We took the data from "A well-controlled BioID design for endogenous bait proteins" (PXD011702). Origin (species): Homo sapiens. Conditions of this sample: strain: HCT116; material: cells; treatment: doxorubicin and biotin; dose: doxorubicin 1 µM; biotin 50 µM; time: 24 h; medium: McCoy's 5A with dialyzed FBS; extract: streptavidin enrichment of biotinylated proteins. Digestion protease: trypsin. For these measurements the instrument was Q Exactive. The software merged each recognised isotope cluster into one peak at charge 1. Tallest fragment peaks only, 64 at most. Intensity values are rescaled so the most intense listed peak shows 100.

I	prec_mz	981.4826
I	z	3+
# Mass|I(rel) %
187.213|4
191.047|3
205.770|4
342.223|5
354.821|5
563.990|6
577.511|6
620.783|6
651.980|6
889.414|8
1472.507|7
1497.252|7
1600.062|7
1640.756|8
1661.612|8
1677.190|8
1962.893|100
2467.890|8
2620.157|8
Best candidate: HPYAYLPFSAGSRNCIGQEFAMIELK
ID confidence: 60%
Peak assignments:
b16 2+ 889.414
b18 1962.893